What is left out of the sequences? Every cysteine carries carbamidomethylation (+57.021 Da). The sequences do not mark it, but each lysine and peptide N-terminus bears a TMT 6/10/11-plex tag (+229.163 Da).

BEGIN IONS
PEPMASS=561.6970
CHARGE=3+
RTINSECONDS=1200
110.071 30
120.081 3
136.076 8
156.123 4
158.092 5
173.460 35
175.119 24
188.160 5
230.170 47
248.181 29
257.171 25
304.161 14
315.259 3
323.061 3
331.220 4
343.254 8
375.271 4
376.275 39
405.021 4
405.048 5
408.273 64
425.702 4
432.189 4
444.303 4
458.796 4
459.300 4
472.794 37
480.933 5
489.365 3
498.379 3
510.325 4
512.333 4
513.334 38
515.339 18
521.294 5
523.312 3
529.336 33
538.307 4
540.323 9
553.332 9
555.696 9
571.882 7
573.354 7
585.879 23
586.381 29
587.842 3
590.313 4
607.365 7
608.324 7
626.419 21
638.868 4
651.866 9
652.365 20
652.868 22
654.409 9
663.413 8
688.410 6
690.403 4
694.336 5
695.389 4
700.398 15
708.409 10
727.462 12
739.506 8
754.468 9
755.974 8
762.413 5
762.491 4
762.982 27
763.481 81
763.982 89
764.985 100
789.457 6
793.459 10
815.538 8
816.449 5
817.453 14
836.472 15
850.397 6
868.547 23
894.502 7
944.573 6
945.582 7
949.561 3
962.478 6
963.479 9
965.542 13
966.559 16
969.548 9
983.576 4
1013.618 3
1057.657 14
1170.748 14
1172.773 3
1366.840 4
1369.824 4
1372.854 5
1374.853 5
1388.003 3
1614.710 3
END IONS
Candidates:
1. LKDEIIHK (99%)
Modifications: only the fixed ones
Chemical formula: C69[13C]12H138N15[15N]3O19
Intensity explained: 37%
Backbone bonds with an ion: 7 of 7
Source protein: Cilia- and flagella-associated protein 43 (CFAP43, Q8NDM7)
Protein positions: 574-581
Observed mass: 1682.069 Da
Order not shown by the fragments: none
Peak annotations:
ion	m/z
H immonium	110.071
intact tag	230.170
y2²⁺	257.171
a1	315.259
b1	343.254
y1	376.275
b3²⁺	408.273
b4²⁺	472.794
y2	513.334
b5²⁺	529.336
prec-H2O³⁺	555.696
b6²⁺	585.879
b6²⁺ iso1	586.381
y3	626.419
b7²⁺	654.409
y4	739.506
b3	815.538
y5	868.547
b4	944.573
b4 iso1	945.582
y6	983.576
b5	1057.657
b6	1170.748
Probably mixed in: TLYTQIR [z=2] - y1 175.119, b2 444.303, b3 607.365, b4 708.409, y6 793.459, b5 836.472, b6 949.561

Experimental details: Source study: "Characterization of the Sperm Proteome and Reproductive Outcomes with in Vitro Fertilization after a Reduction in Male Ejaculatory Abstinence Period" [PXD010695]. The biological source of the sample is Homo sapiens. Sample conditions: material: sperm from semen; clinical group: normal. The digesting enzyme was trypsin. The peptide ions were fragmented by HCD; the mass spectrometer was Orbitrap Fusion.